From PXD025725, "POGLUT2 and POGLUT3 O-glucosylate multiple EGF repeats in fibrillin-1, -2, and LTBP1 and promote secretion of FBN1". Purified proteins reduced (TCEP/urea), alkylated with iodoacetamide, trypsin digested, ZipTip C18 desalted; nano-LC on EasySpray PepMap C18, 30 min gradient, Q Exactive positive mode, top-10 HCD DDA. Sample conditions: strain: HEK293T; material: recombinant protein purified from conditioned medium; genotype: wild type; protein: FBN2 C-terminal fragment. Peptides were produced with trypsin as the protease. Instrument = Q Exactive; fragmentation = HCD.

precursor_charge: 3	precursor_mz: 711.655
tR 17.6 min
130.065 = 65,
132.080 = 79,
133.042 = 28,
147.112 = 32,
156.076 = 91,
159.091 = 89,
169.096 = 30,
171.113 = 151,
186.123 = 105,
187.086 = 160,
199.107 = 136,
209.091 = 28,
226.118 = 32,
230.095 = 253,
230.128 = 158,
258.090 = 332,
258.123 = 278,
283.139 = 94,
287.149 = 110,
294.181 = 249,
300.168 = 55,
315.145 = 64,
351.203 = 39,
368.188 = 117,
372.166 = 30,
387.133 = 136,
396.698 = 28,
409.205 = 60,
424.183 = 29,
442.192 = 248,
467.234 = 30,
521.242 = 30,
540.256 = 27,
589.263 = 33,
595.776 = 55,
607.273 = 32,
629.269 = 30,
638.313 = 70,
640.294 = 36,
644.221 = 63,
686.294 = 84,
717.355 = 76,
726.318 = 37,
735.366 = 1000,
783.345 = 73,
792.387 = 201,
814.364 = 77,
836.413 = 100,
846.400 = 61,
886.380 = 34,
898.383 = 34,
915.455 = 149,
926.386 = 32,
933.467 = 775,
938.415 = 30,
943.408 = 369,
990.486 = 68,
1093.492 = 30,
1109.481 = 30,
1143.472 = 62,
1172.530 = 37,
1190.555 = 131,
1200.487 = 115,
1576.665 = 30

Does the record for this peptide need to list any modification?
Yes; carbamidomethylation on K4, carbamidomethylation on C6 and carbamidomethylation on C9.

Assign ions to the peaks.
y1 +K (147.112), y2 +F (294.181), y3 +D (409.205), y6 +GTA (638.313), y7 +P (735.366), y7++ (368.188), y8 +T (836.413), y9 +P (933.467), y9++ (467.234), y10 +C[Carbamidomethyl] (1093.492), y11 +P (1190.555), y11++ (595.776), y14 +PC[Carbamidomethyl]E (1576.665), y16++ +NK[Carbamidomethyl] (938.415), b2 +AW (258.123), b3 +N (372.166), b6 +K[Carbamidomethyl]PC[Carbamidomethyl] (814.364), b7 +E (943.408), b9 +PC[Carbamidomethyl] (1200.487), y7-H2O (717.355), y9-H2O (915.455), y11-H2O (1172.530), b4-NH3 (540.256), b7-NH3 (926.386), a2 (230.128), internal PT-CO (171.113), internal PT (199.107), internal PC[Carbamidomethyl]-CO (230.095), internal PC[Carbamidomethyl] (258.090), internal NK[Carbamidomethyl] (300.168), internal PC[Carbamidomethyl]E (387.133), internal PGTAD (442.192), internal PGTADF (589.263), imm C(cam) (133.042), imm W (159.091)

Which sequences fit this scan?
AWNK[Carbamidomethyl]PC[Carbamidomethyl]EPC[Carbamidomethyl]PTPGTADFK
Probability correct: 85%

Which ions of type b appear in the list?
b2, b3, b6, b7 and b9.

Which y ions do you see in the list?
y1, y2, y3, y6, y7, y8, y9, y10, y11, y14 and y16.

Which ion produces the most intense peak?
The m/z 735.366 peak is y7, meaning the last 7 residues (PGTADFK), charge 1+.